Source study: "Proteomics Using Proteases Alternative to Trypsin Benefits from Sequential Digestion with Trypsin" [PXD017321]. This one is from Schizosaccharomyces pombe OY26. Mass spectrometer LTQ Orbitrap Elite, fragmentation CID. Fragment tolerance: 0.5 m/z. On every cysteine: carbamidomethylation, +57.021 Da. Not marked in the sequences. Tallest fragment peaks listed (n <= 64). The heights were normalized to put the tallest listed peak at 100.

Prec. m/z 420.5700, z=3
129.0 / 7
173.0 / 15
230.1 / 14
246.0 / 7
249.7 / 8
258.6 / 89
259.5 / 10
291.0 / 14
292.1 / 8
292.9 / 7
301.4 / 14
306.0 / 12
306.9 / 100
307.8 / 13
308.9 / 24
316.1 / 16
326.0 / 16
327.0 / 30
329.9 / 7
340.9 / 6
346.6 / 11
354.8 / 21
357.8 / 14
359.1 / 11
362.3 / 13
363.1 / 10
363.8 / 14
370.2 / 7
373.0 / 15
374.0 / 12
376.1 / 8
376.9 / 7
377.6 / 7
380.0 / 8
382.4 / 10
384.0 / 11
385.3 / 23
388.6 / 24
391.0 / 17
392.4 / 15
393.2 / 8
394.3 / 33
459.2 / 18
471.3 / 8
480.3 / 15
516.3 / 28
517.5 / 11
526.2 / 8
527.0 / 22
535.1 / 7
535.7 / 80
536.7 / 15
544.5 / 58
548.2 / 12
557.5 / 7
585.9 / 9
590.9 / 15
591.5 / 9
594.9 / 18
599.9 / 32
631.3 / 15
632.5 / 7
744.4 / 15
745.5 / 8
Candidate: ATQKTVDGPSKK
Confidence: 0.99
Alternative assignments: nothing close
Modified residues: none; Mass error: +0.0 ppm; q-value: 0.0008; Peptide ends: one end was not made by the enzyme; Stretches of unproven order: K4-V6, S10-K11
Matched peaks: y5^2 (258.6); y10^2 (544.5); y5 (516.3); y4 (459.2); y11^2 (594.9); y6^2 (316.1); b7 (744.4); y6 (631.3); b2 (173.0); y9^2 (480.3); y4^2 (230.1); y3 (362.3); y9-H2O^2 (471.3); b7 isotope (745.5); b11^2 (557.5); y6 isotope (632.5)